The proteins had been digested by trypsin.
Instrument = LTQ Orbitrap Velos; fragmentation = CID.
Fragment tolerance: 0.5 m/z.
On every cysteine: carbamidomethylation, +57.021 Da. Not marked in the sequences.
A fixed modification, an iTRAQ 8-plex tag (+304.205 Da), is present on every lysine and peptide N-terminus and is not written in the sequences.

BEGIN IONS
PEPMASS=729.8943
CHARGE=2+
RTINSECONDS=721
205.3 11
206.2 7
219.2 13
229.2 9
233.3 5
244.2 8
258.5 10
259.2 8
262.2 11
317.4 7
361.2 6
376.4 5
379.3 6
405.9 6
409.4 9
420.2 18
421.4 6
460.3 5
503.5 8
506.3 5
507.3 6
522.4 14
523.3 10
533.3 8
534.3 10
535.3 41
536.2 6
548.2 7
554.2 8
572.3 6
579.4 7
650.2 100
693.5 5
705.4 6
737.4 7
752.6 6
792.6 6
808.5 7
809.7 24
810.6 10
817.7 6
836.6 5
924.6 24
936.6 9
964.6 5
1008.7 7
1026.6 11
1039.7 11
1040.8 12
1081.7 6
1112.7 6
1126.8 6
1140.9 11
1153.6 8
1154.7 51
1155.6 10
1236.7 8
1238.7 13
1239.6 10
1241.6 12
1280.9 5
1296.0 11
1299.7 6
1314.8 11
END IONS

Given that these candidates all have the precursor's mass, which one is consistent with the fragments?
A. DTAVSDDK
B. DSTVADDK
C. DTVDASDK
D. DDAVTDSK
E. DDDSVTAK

The answer is DDDSVTAK, option E. The b and y ions that match come to 3 for A, 6 for B, 3 for C, 6 for D and 10 for E.

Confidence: 0.90
Assignments: b1 (420.2), b1 isotope (421.4), a2 (507.3), y2 (522.4), b2 (535.3), b2 isotope (536.2), b3 (650.2), y4-NH3 (705.4), b4 (737.4), y5-NH3 (792.6), a5 (808.5), y5 (809.7), y5 isotope (810.6), y6 (924.6), b7 (1008.7), y7 (1039.7)